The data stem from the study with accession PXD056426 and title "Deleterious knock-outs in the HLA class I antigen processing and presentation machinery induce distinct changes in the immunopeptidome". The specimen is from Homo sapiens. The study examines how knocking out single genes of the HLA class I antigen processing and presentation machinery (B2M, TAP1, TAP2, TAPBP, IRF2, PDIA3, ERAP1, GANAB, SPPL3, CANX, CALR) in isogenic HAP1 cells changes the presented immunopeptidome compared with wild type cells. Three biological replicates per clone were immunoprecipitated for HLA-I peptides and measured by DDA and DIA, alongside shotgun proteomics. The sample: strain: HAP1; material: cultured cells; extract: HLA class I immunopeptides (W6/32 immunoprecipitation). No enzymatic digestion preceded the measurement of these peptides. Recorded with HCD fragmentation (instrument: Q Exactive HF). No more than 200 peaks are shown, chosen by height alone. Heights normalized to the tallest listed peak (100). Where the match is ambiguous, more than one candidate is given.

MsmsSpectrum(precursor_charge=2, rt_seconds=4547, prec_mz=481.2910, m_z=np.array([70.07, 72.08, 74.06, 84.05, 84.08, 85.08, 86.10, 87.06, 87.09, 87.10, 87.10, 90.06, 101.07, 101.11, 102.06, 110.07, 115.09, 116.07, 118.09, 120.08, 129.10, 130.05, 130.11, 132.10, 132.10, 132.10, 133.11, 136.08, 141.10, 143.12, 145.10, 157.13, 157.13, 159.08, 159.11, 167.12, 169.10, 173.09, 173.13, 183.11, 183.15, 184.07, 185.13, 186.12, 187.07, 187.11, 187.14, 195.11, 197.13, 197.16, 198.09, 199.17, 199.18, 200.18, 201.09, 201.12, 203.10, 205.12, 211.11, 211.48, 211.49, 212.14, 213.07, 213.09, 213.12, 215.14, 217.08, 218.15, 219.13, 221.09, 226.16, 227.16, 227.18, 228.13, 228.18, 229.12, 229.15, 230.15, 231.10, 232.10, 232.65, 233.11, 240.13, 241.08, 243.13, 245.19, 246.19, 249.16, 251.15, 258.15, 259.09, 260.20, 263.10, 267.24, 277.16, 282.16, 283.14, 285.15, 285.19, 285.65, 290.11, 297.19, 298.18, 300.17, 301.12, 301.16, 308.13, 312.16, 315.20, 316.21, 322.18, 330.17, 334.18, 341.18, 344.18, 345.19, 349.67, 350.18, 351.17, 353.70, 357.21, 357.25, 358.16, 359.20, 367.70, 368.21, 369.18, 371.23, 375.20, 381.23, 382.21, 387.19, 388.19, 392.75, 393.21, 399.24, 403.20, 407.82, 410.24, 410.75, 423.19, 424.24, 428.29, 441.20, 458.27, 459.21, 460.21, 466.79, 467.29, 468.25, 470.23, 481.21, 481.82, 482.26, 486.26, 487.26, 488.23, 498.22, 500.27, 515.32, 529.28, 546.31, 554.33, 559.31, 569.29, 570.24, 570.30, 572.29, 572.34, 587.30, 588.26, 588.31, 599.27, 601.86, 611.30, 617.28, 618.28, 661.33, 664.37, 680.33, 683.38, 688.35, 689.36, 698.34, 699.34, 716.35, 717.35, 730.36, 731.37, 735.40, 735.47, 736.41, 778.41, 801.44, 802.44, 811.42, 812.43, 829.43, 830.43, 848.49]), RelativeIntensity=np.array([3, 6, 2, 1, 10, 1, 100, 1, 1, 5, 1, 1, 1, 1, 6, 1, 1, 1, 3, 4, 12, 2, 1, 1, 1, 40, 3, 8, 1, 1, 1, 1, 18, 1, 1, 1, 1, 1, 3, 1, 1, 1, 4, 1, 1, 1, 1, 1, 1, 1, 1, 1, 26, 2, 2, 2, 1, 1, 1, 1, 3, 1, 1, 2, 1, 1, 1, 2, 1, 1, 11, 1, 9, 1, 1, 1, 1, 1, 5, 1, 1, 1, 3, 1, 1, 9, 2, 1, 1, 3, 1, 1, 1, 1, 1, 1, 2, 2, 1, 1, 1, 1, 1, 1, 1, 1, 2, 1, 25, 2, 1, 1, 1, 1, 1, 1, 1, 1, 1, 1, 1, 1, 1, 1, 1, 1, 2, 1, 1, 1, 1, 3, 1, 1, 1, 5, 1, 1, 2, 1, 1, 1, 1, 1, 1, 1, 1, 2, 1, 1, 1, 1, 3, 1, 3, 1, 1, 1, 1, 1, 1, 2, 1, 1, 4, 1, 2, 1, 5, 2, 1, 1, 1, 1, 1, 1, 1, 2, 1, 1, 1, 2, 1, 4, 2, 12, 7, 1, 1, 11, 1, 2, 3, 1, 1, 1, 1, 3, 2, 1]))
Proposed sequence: LLYGSIPKA 0.99
Modifications: none
Monoisotopic mass: 960.5644 Da
Precursor mass error: +3.1 ppm
Explained intensity: 45%
Bonds covered: 8 of 8
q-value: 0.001
From protein: Tricarboxylate transport protein, mitochondrial (SLC25A1, P53007)
Species: Homo sapiens
Peak labels:
70.07  Imm-P
84.08  Imm-K-NH3
85.08  Imm-K-NH3 isotope
86.10  Imm-L/I
87.10  Imm-L/I isotope
90.06  y(1)
101.11  Imm-K
136.08  Imm-Y
199.18  a(2)
200.18  a(2) isotope
201.12  y(2)-NH3
218.15  y(2)
221.09  internal YG
226.16  internal PK
227.16  internal PK isotope
227.18  b(2)
228.18  b(2) isotope
240.13  internal GSI-H2O
249.16  y(5)-H2O 2+
258.15  internal GSI
277.16  internal LY
290.11  internal YGS-H2O
297.19  y(3)-H2O
298.18  y(3)-NH3
308.13  internal YGS
315.20  y(3)
316.21  y(3) isotope
334.18  internal LYG
368.21  y(7) 2+
428.29  y(4)
515.32  y(5)
554.33  y(6)-H2O
572.34  y(6)
735.40  y(7)
736.41  y(7) isotope
848.49  y(8)